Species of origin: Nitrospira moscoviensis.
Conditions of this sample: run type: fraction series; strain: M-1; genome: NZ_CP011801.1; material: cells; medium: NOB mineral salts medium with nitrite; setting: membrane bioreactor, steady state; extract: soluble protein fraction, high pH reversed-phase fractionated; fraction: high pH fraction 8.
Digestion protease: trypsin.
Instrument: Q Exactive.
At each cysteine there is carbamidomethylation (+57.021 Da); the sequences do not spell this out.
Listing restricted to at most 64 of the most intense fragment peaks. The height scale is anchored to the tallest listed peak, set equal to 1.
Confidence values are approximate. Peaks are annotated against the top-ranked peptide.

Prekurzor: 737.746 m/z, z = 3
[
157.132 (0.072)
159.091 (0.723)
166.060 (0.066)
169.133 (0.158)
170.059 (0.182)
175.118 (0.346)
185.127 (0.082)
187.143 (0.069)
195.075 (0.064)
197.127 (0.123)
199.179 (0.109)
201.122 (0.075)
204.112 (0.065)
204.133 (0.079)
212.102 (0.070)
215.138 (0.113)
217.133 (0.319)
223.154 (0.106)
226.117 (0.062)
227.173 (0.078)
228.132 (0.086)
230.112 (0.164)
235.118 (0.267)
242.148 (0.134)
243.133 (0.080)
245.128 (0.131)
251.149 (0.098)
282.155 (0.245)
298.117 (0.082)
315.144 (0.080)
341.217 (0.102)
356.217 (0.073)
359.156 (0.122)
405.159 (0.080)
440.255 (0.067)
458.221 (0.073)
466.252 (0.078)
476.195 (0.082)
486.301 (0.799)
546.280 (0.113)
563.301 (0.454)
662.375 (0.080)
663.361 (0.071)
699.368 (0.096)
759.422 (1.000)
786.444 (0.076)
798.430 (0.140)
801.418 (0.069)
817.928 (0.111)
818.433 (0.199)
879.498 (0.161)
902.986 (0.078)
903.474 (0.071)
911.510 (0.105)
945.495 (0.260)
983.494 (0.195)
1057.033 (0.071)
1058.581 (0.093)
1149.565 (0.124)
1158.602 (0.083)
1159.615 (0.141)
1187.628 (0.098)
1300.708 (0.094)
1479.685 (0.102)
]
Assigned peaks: 175.12 -> y_1+ +R, 466.25 -> y_4+ +PGH, 563.30 -> y_5+ +P, 282.16 -> y_5++, 662.38 -> y_6+ +V, 759.42 -> y_7+ +P, 945.50 -> y_8+ +W, 1058.58 -> y_9+ +I, 1187.63 -> y_10+ +E, 1300.71 -> y_11+ +I, 230.11 -> b_2+ +TQ, 359.16 -> b_3+ +E, 458.22 -> b_4+ +V, 699.37 -> b_6+ +IQ, 798.43 -> b_7+ +V, 911.51 -> b_8+ +I, 546.28 -> y_5-NH3+, 212.10 -> b_2-H2O+, 169.13 -> int. PV-CO, 197.13 -> int. PV, 199.18 -> int. II-CO, 215.14 -> int. IE-CO, 227.17 -> int. II, 228.13 -> int. QV, 242.15 -> int. IQ, 243.13 -> int. IE, 341.22 -> int. VIQ, 356.22 -> int. IIE, 159.09 -> imm(W)
Top hit: TQEVIQVIIEIWPVPPGHR - very high, 99%
Modifications: none; Molecular formula: C103H163N27O27; Cleavages seen: 14 of 18; Organism: Nitrospira moscoviensis; Observed mass: 2210.216 Da; Order not fixed by the main ion series: T1-Q2, I5-Q6, P16-H18